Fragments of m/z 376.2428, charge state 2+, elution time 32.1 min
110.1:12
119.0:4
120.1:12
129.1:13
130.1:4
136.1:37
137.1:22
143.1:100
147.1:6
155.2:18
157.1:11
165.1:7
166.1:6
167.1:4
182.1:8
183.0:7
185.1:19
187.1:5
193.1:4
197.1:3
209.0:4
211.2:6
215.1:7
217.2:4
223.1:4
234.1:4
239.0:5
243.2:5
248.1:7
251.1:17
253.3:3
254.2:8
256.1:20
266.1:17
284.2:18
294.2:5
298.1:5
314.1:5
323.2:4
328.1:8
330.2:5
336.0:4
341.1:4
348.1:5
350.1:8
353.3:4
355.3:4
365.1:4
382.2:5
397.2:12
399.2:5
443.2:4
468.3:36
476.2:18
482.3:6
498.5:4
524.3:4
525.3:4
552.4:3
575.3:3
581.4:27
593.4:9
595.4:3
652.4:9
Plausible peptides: {"VAILAEK(+8.01)": "99%"}
Modified residues: a heavy SILAC label on K7
Formula: C28[13C]6H62N6[15N]2O10
Precursor error: -2.7 ppm
Matched intensity: 40%
Bond coverage: 5 of 6
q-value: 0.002
Precursor neutral mass: 750.471 Da
Peak identities:
a2	143.1
y1	155.2
a3	256.1
y2-H2O or b3-H2O	266.1
y2 or b3	284.2
y3	355.3
b4	397.2
y4	468.3
y5	581.4
y6	652.4

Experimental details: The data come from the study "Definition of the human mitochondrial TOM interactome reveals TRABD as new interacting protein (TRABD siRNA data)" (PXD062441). Organism(s): Homo sapiens. Digestion: trypsin. Which instrument and fragmentation? Orbitrap Ascend and HCD. MS2 resolution: low (0.5 m/z tolerance).